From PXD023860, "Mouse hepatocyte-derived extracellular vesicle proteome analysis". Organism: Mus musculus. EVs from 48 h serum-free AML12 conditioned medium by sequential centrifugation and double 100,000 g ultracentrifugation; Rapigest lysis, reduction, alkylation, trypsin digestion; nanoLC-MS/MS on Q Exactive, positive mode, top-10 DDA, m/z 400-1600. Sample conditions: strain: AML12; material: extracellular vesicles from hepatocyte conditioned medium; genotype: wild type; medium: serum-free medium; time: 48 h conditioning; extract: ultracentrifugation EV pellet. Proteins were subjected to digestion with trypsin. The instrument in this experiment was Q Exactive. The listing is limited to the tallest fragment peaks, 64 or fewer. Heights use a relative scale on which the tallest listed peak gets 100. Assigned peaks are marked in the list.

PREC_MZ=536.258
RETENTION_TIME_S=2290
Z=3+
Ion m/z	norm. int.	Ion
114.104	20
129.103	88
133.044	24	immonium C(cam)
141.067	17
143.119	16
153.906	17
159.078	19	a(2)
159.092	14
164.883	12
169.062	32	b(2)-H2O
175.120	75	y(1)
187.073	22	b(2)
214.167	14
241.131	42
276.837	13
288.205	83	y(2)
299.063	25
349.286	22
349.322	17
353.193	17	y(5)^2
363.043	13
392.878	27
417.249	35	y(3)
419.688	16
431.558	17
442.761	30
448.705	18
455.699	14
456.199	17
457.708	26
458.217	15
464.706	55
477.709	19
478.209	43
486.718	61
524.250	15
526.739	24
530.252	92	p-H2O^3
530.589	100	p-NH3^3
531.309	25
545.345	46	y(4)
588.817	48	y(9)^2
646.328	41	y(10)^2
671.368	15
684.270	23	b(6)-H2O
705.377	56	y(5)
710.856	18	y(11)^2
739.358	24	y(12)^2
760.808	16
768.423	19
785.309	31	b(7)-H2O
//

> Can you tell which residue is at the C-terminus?
Arginine (R).

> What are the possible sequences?
EGEDDRTVC[Carbamidomethyl]KEIR (99%)